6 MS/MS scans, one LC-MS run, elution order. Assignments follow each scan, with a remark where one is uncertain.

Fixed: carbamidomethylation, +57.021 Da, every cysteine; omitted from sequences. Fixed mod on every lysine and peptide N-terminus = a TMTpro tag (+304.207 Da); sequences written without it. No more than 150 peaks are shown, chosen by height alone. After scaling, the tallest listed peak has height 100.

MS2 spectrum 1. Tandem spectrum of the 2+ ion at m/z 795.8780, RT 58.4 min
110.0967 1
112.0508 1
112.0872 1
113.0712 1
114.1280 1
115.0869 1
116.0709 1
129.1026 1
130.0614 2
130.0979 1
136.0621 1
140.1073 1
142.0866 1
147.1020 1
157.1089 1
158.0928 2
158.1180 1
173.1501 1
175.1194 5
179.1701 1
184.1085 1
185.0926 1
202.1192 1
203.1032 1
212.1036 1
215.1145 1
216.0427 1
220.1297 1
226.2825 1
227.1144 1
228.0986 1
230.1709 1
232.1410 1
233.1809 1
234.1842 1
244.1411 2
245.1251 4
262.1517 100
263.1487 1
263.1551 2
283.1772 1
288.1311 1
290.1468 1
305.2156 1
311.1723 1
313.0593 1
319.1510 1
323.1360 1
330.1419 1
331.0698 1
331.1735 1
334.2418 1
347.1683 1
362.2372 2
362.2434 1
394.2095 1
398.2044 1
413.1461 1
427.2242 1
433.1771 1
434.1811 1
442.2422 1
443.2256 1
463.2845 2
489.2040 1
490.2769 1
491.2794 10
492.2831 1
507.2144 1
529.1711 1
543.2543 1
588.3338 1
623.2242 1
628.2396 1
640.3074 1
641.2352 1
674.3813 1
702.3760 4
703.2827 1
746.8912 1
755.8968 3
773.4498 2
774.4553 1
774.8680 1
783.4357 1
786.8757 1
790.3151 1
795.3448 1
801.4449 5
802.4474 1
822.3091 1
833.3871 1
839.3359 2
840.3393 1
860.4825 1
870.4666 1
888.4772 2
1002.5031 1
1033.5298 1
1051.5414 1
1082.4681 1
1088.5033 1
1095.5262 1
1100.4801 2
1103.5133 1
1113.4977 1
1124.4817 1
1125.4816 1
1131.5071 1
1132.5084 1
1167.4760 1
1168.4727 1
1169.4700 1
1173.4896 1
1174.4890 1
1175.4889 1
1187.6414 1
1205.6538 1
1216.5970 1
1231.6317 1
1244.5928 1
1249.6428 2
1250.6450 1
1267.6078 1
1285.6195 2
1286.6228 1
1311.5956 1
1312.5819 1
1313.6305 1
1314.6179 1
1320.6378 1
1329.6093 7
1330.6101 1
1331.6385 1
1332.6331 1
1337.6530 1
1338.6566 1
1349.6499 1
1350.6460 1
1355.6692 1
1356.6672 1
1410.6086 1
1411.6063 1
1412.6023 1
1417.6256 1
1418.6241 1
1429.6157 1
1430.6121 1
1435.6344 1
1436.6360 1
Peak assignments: 112.0872 immonium R-NH3 | 157.1089 y1-H2O | 158.0928 y1-NH3 | 175.1194 y1 | 244.1411 y2-H2O | 245.1251 y2-NH3 | 262.1517 y2 | 263.1551 y2+i | 305.2156 intact tag | 746.8912 precursor-H3PO4(2+) | 786.8757 precursor-H2O(2+) | 1231.6317 b9-H3PO4 | 1311.5956 b9-H2O | 1312.5819 b9-NH3 | 1329.6093 b9 | 1330.6101 b9+i
Candidate sequences:
- LPEMS[Phospho]TQSASR (long shot)
- LPEMST[Phospho]QSASR (long shot)
- LPEMSTQS[Phospho]ASR (long shot)
Localization is not certain.

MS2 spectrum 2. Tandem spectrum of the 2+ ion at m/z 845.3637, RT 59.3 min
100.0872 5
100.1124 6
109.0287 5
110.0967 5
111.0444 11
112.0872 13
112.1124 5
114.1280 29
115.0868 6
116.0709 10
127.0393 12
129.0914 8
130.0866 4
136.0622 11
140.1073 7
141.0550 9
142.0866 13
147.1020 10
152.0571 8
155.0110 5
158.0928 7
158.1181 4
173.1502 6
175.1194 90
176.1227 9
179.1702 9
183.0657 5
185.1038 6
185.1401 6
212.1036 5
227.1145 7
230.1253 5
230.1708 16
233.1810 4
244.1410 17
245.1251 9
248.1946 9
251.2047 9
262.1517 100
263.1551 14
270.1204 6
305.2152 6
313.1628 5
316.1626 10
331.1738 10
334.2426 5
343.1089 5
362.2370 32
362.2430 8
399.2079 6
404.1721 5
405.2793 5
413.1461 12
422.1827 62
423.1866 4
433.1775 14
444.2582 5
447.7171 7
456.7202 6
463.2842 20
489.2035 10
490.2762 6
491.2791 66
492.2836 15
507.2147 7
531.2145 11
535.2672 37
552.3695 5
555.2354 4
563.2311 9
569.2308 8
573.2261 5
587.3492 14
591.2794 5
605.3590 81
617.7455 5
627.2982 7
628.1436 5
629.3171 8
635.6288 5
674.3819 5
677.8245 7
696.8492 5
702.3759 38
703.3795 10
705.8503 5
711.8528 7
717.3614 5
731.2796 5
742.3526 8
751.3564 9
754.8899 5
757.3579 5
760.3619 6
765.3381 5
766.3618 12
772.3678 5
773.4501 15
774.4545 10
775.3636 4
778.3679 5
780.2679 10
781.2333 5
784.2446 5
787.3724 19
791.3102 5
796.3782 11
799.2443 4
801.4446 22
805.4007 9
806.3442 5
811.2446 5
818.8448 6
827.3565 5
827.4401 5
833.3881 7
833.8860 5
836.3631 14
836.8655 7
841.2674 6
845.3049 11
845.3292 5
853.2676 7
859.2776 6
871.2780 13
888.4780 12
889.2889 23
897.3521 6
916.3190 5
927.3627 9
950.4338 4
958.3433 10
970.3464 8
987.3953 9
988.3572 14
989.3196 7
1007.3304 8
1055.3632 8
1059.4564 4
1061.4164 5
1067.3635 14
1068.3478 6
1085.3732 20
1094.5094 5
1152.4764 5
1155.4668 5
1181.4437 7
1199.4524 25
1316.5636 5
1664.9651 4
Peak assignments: 112.0872 immonium R-NH3 | 158.0928 y1-NH3 | 175.1194 y1 | 176.1227 y1+i | 244.1410 y2-H2O | 245.1251 y2-NH3 | 262.1517 y2 | 263.1551 y2+i | 305.2152 intact tag | 334.2426 a1 | 362.2370 b1 | 463.2842 a2 | 491.2791 b2 | 492.2836 b2+i | 796.3782 precursor-H3PO4(2+) | 836.3631 precursor-H2O(2+) | 836.8655 precursor-H2O(2+)+i | 1181.4437 y9-H2O | 1199.4524 y9
Candidate sequences:
- GEY[Phospho]LMDYDGSR (toss-up)
- GEYLMDY[Phospho]DGSR (toss-up)
Localization is not certain.
Taxon: Homo sapiens

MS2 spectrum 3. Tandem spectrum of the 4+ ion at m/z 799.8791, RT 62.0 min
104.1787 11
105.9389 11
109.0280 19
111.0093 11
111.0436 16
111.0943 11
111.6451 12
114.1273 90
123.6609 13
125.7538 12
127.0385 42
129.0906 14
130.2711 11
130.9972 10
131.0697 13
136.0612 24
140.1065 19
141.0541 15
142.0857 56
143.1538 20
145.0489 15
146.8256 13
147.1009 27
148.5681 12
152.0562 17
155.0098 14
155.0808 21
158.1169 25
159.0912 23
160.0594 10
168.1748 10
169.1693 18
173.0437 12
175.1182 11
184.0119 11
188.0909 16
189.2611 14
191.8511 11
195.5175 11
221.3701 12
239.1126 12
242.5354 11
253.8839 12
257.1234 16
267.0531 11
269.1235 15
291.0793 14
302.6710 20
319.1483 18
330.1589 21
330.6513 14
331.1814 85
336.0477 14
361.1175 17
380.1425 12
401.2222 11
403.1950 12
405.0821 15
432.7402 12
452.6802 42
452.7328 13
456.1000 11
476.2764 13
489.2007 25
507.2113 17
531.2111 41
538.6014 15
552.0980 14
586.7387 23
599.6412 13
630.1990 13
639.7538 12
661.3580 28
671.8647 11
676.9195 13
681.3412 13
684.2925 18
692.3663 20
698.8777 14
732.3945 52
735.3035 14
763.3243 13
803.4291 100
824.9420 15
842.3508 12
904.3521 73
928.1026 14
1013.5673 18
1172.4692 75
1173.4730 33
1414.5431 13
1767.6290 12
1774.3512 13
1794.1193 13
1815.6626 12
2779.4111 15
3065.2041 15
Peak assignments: 159.0912 immonium W | 175.1182 y1 | 257.1234 internal QGA | 269.1235 internal PGN | 452.6802 y7(2+) | 476.2764 b2 | 586.7387 y10(2+) | 661.3580 b4 | 732.3945 b5 | 803.4291 b6 | 904.3521 y7 | 1013.5673 b8 | 1172.4692 y10 | 1173.4730 y10+i
Candidate sequences:
- GNQGAAPIQNQQAWQQPGNPY[Phospho]SSSQR (very likely)
Molecular formula: C126[13C]7H204N41[15N]2O47P | Monoisotopic mass: 3195.4808 Da | Taxon: Homo sapiens

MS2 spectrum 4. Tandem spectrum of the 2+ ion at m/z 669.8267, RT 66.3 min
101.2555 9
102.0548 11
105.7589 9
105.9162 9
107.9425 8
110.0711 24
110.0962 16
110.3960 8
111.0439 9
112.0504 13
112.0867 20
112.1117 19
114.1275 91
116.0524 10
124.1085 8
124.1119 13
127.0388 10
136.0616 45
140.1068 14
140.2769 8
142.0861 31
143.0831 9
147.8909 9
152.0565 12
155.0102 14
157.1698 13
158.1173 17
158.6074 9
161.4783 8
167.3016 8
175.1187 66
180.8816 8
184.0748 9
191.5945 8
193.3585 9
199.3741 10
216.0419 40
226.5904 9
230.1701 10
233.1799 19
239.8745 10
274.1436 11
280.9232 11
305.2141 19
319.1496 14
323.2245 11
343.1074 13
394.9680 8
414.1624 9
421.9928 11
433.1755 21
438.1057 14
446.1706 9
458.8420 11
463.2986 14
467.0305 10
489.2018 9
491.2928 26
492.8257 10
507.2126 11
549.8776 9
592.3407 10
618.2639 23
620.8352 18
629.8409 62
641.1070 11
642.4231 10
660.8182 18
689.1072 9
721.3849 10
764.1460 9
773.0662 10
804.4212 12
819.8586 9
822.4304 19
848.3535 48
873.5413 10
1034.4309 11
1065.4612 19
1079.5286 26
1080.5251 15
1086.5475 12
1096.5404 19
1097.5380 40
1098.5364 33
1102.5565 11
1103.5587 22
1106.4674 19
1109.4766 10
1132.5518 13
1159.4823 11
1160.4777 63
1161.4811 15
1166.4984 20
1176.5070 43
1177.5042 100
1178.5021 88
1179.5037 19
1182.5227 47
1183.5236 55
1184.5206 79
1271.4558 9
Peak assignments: 102.0548 immonium E | 112.0867 immonium R-NH3 | 175.1187 y1 | 216.0419 immonium Y(ph) | 305.2141 intact tag | 463.2986 a1 | 491.2928 b1 | 592.3407 b2 | 618.2639 y4 | 620.8352 precursor-H3PO4(2+) | 660.8182 precursor-H2O(2+) | 721.3849 b3 | 804.4212 b4-H2O | 822.4304 b4 | 848.3535 y6 | 1065.4612 b5
Candidate sequences:
- WTETY[Phospho]VR (near certain)
Molecular formula: C52[13C]7H89N12[15N]2O19P | Monoisotopic mass: 1337.6342 Da | Taxon: Homo sapiens

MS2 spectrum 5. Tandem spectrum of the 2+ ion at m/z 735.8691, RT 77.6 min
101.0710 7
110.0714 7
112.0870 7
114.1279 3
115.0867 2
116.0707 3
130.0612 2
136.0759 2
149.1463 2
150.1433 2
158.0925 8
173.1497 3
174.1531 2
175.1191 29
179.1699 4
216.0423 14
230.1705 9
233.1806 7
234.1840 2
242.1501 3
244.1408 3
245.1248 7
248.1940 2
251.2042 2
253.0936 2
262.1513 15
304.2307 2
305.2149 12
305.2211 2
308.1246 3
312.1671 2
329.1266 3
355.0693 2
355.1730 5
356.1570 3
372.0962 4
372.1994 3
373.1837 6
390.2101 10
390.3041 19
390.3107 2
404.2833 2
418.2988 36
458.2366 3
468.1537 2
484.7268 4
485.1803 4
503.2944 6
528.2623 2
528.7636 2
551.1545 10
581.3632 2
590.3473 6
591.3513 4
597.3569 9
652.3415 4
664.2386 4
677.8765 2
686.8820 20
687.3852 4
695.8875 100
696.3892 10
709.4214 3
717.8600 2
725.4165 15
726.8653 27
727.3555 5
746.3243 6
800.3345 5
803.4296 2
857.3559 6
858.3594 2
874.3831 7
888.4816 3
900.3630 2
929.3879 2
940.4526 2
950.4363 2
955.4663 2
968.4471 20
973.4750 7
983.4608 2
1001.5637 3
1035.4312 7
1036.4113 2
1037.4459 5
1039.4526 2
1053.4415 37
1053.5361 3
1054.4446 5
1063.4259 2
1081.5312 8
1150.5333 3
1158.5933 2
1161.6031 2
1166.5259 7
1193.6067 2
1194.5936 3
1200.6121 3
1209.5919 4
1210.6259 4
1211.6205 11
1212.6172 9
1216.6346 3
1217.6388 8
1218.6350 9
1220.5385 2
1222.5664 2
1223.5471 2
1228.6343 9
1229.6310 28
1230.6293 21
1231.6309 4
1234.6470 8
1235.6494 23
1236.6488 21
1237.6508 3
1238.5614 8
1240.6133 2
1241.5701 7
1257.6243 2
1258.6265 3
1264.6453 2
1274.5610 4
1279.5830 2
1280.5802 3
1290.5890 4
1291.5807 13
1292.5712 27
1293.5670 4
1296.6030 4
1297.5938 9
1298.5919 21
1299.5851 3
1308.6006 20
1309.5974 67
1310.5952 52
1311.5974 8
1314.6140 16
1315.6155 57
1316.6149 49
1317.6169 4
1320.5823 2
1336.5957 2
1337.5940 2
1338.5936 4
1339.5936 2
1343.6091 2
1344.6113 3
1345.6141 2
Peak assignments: 110.0714 immonium H | 112.0870 immonium R-NH3 | 158.0925 y1-NH3 | 175.1191 y1 | 244.1408 y2-H2O | 245.1248 y2-NH3 | 262.1513 y2 | 305.2149 intact tag | 390.3041 a1 | 418.2988 b1 | 686.8820 precursor-H3PO4(2+) | 687.3852 precursor-H3PO4(2+)+i | 726.8653 precursor-H2O(2+) | 727.3555 precursor-NH3(2+) | 955.4663 y9-H3PO4 | 1035.4312 y9-H2O | 1036.4113 y9-NH3 | 1053.4415 y9 | 1054.4446 y9+i | 1209.5919 b8 | 1296.6030 b9
Candidate sequences:
- LLST[Phospho]DASHSR (long shot)
- LLS[Phospho]TDASHSR (long shot)
Localization is not certain.

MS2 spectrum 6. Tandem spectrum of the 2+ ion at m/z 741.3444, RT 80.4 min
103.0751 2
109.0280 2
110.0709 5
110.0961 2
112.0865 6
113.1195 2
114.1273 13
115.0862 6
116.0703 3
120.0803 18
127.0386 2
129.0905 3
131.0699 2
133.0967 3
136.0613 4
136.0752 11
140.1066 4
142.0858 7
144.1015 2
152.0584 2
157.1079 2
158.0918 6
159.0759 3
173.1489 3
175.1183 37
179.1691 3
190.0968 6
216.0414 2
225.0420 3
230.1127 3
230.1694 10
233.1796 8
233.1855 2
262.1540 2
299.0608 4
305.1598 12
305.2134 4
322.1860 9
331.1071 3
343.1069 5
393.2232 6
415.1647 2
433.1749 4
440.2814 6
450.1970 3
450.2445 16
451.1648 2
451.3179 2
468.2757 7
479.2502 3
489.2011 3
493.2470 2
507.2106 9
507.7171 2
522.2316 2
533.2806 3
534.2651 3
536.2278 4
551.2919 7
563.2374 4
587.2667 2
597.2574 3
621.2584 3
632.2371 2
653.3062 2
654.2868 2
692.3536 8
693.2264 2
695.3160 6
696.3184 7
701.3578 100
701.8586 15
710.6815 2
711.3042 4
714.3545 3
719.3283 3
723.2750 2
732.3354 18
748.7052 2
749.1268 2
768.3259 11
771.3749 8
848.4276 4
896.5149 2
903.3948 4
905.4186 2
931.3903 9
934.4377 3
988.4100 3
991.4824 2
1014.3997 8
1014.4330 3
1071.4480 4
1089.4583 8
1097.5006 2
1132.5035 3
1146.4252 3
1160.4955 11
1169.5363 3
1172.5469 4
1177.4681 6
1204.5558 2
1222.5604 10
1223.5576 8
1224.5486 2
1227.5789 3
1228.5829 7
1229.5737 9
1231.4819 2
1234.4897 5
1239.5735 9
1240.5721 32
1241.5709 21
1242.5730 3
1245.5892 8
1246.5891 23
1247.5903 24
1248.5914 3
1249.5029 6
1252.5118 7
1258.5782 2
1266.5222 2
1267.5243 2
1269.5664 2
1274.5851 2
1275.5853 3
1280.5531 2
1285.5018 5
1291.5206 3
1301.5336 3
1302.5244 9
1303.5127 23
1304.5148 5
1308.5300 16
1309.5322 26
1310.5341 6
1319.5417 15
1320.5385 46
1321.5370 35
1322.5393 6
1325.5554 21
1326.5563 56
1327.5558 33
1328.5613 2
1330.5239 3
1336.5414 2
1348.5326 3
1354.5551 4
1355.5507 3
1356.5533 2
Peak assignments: 112.0865 immonium R-NH3 | 120.0803 immonium F | 136.0752 immonium Y | 157.1079 y1-H2O | 158.0918 y1-NH3 | 175.1183 y1 | 216.0414 immonium Y(ph) | 230.1127 internal TGA | 305.1598 y2-NH3 | 305.2134 intact tag | 322.1860 y2 | 393.2232 y3 | 440.2814 a1 | 450.2445 y4 | 468.2757 b1 | 533.2806 y5-H2O | 534.2651 y5-NH3 | 551.2919 y5 | 692.3536 precursor-H3PO4(2+) | 711.3042 b2 | 714.3545 y6 | 732.3354 precursor-H2O(2+) | 768.3259 b3 | 771.3749 y7 | 903.3948 a4 | 931.3903 b4 | 1014.3997 y8 | 1014.4330 b5-H2O | 1071.4480 b6-H2O | 1089.4583 b6 | 1132.5035 a7 | 1160.4955 b7
Candidate sequences:
- YY[Phospho]GYTGAFR (near certain)
Molecular formula: C61[13C]7H94N13[15N]2O20P | Monoisotopic mass: 1480.6713 Da

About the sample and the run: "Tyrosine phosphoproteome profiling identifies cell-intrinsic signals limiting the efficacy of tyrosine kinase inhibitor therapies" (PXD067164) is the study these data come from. The origin of the sample is Homo sapiens. Tyrosine phosphoproteome profiling of tyrosine kinase-driven non-small cell lung cancer cell lines that are tolerant or sensitive to genotype-matched kinase inhibitors (MET, ALK, EGFR), comparing basal and inhibitor-treated phosphotyrosine signaling. Each run is one TMTpro multiplex combining several cell lines and treatment conditions for one driver kinase. Urea lysis, reduction/alkylation, trypsin digestion, C18 desalting, TMTpro labelling and pooling, anti-phosphotyrosine (4G10, PT-66) immunoprecipitation plus Fe-NTA enrichment; 140-min C18 nanoLC gradient, DDA on Orbitrap Exploris 480. The sample: material: cultured cancer cells; medium: RPMI-1640 with 10% FBS; extract: phosphotyrosine peptide immunoprecipitation then Fe-NTA enrichment. Cleavage enzyme: trypsin. MS/MS on Orbitrap Exploris 480, fragmentation by HCD.